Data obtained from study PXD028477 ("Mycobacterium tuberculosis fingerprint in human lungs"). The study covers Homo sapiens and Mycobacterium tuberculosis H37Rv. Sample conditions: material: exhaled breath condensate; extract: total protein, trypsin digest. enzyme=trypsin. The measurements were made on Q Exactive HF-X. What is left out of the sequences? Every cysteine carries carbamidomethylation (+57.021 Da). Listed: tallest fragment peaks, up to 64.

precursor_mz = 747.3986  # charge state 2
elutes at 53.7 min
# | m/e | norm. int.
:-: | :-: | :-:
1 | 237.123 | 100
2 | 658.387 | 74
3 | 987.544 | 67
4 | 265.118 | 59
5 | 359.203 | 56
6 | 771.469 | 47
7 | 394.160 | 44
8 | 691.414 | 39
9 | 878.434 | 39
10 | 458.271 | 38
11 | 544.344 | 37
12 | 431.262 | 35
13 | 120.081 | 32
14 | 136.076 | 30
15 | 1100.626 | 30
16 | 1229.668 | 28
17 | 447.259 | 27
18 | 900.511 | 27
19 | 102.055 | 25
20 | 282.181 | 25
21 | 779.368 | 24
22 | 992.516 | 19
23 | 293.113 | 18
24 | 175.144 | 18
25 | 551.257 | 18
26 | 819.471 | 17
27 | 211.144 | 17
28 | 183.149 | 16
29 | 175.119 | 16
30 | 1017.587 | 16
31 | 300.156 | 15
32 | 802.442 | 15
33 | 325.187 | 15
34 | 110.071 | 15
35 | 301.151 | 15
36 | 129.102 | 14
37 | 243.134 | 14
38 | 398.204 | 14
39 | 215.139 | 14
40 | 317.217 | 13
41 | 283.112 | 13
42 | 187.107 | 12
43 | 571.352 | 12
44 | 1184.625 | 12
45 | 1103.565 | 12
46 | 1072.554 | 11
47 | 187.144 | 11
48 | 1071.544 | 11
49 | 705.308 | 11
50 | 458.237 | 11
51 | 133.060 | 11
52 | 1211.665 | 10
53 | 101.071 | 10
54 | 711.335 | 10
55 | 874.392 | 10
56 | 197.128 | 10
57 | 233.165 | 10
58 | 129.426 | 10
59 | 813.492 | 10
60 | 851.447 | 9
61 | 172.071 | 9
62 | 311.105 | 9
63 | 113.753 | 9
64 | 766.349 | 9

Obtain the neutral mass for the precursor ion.
The expression (m/z − 1.00728) × 2 evaluates to 1492.783 Da.

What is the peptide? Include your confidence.
TYELSEISIVPSR - 0.99

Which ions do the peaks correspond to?
imm(E) 102.055; imm(Y) 136.076; y1 175.119; internal VP 197.128; internal EL-CO 215.139; a2 237.123; internal EL 243.134; b2 265.118; internal YE 293.113; y3 359.203; b3 394.160; y4 458.271; y5 571.352; y6 658.387; b6-H2O 705.308; y7 771.469; y8 900.511; y9 987.544; y10 1100.626; y11-H2O 1211.665; y11 1229.668

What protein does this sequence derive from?
Uncharacterized oxidoreductase Rv3410c (guaB3, P9WKI5, Mycobacterium tuberculosis), residues 13 to 25.

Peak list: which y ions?
y1, y3, y4, y5, y6, y7, y8, y9, y10 and y11.